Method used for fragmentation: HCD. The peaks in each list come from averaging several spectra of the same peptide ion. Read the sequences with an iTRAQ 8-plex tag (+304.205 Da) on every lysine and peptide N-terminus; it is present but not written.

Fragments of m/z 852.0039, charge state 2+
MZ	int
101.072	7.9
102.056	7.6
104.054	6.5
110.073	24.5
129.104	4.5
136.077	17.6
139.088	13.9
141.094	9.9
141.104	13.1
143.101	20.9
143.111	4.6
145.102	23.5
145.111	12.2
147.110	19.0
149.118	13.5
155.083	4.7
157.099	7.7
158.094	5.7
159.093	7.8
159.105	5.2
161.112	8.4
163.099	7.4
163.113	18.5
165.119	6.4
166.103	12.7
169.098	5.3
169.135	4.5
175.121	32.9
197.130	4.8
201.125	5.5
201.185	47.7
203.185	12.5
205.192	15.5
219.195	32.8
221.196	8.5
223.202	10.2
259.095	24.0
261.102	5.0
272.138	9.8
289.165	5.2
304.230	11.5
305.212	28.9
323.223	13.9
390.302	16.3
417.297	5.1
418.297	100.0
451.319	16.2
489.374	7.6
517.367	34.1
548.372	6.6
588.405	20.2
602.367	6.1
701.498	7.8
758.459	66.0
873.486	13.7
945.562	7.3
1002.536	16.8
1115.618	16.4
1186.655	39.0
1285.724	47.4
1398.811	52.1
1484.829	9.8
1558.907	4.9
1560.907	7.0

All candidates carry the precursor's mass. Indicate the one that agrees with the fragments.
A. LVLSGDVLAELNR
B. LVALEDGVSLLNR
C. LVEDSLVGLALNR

Candidate B: LVALEDGVSLLNR. Matched ions (b and y): 6 for A, 14 for B and 6 for C.

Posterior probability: 99%
Ions assigned:
* 418.297 = b1
* 758.459 = y7
* 1285.724 = y12
* 1186.655 = y11
* 517.367 = b2
* 175.121 = y1
* 305.212 = intact tag
* 588.405 = b3
* 1002.536 = y9
* 1115.618 = y10
* 390.302 = a1
* 873.486 = y8
* 272.138 = y2-NH3
* 701.498 = b4
* 157.099 = internal GV
* 489.374 = a2
* 102.056 = immonium E
* 945.562 = b6
* 602.367 = y5
* 158.094 = y1-NH3
* 201.125 = internal SL
* 289.165 = y2
* 129.104 = internal GV-CO